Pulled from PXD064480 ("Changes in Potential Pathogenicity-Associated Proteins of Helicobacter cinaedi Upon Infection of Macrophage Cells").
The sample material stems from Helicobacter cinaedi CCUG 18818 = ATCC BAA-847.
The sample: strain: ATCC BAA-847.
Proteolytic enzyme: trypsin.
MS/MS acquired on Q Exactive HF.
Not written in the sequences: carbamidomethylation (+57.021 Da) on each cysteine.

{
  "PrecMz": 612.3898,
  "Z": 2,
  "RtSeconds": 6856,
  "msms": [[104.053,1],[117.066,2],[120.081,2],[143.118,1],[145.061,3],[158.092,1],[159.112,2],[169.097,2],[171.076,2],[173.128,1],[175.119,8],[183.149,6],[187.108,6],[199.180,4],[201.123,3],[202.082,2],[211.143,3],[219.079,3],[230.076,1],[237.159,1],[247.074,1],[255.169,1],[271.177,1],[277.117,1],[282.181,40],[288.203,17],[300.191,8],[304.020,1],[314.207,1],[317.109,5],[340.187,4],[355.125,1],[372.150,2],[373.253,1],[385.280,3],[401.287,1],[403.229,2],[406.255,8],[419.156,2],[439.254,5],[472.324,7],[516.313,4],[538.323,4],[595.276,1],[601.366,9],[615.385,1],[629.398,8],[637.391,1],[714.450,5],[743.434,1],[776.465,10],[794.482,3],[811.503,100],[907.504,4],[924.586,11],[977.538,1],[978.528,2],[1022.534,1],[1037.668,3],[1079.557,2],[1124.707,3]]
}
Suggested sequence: VSIIPIEVVVR, probability 0.99
Molecular formula: C57H102N14O15 | Theoretical neutral mass: 1222.7649 Da | Precursor mass error: +0.1 ppm | Bonds covered: 9 of 10 | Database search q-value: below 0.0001 | Source protein: Phosphoribosylaminoimidazole-succinocarboxamide synthase (purC, A0ABN0BBS4) | Species: Helicobacter cinaedi | Neutral mass: 1222.765 Da | Residues whose order the peaks leave open: none
Fragment assignments: 175.12 is y1, 373.25 is y3, 472.32 is y4, 601.37 is y5, 714.45 is y6, 811.50 is y7, 406.26 is y7++, 924.59 is y8, 1037.67 is y9, 1124.71 is y10, 187.11 is b2, 300.19 is b3, 158.09 is y1-NH3, 794.48 is y7-NH3, 169.10 is b2-H2O, 282.18 is b3-H2O, 159.11 is a2, 173.13 is int. SI-CO, 183.15 is int. IP-CO, 201.12 is int. SI, 211.14 is int. IP, 314.21 is int. SII, 340.19 is int. PIE, 439.25 is int. PIEV, 538.32 is int. PIEVV, 637.39 is int. PIEVVV